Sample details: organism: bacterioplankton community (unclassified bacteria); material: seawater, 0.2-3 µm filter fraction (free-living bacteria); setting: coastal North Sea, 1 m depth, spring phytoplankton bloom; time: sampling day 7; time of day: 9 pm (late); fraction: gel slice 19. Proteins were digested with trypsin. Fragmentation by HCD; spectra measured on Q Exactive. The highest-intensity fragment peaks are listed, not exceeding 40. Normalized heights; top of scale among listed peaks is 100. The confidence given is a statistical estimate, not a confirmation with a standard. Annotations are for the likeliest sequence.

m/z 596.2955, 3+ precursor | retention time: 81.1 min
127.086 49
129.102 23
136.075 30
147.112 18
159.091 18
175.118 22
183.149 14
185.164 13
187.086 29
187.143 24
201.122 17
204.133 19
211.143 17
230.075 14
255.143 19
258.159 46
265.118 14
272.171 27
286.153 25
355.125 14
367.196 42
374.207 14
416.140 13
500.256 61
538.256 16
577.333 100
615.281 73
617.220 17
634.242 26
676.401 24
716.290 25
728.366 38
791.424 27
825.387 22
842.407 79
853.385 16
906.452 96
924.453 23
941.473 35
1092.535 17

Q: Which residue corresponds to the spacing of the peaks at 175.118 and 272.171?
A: The gap amounts to 97.053; the matching residue is proline (P) at residue mass 97.053.

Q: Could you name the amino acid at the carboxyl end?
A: R = arginine.

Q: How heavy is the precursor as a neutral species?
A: Neutral mass = 3 × (m/z − 1.00728) = 1785.865 Da.

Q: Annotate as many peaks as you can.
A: y1 +R 175.118, y2 +P 272.171, y4 +NN 500.256, y5 +D 615.281, y6 +L 728.366, y7 +N 842.407, y8 +V 941.473, b6 634.242, y2-17 255.143, y7-17 825.387, y8-17 924.453, b6-17 617.220, b7-17 716.290, int. DDNA 416.140

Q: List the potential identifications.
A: FDDNAAVIVNLDNNPR, 0.99

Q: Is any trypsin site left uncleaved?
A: Zero missed sites.